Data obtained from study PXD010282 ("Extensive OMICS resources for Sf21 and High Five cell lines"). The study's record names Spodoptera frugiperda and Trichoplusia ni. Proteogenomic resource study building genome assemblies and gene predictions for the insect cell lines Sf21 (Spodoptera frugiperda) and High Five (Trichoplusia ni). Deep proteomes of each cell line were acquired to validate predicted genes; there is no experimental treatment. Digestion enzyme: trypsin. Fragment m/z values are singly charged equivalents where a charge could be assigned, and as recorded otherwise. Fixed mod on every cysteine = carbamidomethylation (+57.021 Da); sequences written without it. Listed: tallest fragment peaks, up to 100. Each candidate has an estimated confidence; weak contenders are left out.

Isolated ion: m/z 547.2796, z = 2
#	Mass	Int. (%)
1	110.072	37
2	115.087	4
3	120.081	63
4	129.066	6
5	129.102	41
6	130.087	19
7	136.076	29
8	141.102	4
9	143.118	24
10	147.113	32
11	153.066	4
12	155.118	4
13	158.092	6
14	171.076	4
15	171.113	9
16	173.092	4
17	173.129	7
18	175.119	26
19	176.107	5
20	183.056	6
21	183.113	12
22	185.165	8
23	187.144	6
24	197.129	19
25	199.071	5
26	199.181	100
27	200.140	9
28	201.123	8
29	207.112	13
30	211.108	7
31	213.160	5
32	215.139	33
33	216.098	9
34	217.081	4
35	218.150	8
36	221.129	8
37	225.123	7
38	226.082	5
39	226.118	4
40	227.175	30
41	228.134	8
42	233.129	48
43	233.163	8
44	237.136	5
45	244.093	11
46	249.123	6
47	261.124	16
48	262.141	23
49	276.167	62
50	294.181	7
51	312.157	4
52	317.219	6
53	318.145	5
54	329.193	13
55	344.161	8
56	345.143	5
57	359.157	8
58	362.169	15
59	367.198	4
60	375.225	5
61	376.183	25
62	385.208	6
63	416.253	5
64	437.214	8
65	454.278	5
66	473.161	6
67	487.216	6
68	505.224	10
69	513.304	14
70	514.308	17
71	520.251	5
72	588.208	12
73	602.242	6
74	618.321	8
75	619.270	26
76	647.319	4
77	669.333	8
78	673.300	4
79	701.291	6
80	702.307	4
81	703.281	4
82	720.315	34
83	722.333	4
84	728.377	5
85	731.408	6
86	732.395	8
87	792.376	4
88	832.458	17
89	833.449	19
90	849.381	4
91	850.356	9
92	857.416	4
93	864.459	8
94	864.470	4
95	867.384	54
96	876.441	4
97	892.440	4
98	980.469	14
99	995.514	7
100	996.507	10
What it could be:
  ILFTNENDK | 99%
Modified residues: none; Precursor error: -0.4 ppm; Share of listed intensity explained: 40%; Cleavages seen: 8 of 8; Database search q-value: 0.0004; Measured neutral mass: 1092.545 Da
Peaks accounted for: 120.081 imm. F | 129.102 y1-H2O | 130.087 y1-NH3 | 147.113 y1 | 199.181 a2 | 227.175 b2 | 262.141 y2 | 345.143 internal TNE | 359.157 y3-NH3 | 376.183 y3 | 473.161 internal NEND | 487.216 y4-H2O | 505.224 y4 | 602.242 y5-NH3 | 619.270 y5 | 702.307 y6-H2O | 720.315 y6 | 849.381 y7-H2O | 850.356 y7-NH3 | 867.384 y7 | 980.469 y8